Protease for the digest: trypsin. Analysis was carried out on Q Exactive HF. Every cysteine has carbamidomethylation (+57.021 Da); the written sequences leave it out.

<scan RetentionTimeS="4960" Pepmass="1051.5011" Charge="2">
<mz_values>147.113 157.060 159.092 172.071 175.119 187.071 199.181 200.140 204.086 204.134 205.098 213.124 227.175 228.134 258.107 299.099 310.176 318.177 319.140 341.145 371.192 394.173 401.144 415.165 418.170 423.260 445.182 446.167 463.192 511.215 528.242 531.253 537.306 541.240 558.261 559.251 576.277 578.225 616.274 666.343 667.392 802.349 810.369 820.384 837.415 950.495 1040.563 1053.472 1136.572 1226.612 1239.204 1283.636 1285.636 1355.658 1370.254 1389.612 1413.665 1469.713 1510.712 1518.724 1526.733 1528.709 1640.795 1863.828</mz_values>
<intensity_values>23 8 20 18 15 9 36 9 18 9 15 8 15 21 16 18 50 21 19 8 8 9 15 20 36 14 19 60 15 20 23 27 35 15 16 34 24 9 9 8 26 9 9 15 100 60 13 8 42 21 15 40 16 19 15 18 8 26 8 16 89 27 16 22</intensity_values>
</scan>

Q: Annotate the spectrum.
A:
y1 147.113
y2 310.176
y3 423.260
y4 537.306
y5 666.343
y7 837.415
y8 950.495
y9 1136.572
y10 1283.636
y12 1469.713
y13 1526.733
b5 463.192
b6 576.277
y7-NH3 820.384
b5-H2O 445.182
b5-NH3 446.167
b6-H2O 558.261
b6-NH3 559.251
b7-NH3 616.274
internal-GN 172.071
internal-GE 187.071
internal-NL-CO 200.140
internal-GF 205.098
internal-NL 228.134
internal-FGN 319.140
imm(W) 159.092

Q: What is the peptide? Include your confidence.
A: SGFGNLGGEFWLGNENIYK - confident, 99%
Likely also present: ILGEATMYADNIDTEYEADMELHLVNGK (3+), giving y2 204.134, b2 227.175, y3 318.177, y6 667.392, y11 1226.612, y12 1355.658, y13 1518.724, y16 1863.828